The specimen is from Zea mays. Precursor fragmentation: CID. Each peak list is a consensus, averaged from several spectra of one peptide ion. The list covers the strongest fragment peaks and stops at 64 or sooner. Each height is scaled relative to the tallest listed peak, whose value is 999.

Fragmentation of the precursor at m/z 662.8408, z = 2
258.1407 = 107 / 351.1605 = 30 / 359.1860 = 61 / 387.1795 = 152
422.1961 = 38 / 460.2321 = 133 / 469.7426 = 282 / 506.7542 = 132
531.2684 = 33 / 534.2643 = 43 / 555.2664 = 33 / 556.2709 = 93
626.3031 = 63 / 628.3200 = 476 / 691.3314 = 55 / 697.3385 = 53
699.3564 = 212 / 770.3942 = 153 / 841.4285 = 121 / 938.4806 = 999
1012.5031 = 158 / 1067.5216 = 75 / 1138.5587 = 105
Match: SVAEPAAAPAPDTK [99%]
Modified residues: none
Elemental formula: C57H93N15O21
Explained intensity: 86%
Bonds covered: 9 of 13
Order not fixed by the main ion series: S1-V2, P11-K14
Fragment assignments:
258.1407 = 107 <b3> / 351.1605 = 30 <unassigned> / 359.1860 = 61 <a4> / 387.1795 = 152 <b4>
422.1961 = 38 <unassigned> / 460.2321 = 133 <y4> / 469.7426 = 282 <y10++> / 506.7542 = 132 <unassigned>
531.2684 = 33 <y5> / 534.2643 = 43 <y11++> / 555.2664 = 33 <b6> / 556.2709 = 93 <unassigned>
626.3031 = 63 <b7> / 628.3200 = 476 <y6> / 691.3314 = 55 <unassigned> / 697.3385 = 53 <b8>
699.3564 = 212 <y7> / 770.3942 = 153 <y8> / 841.4285 = 121 <y9> / 938.4806 = 999 <y10>
1012.5031 = 158 <unassigned> / 1067.5216 = 75 <y11> / 1138.5587 = 105 <y12>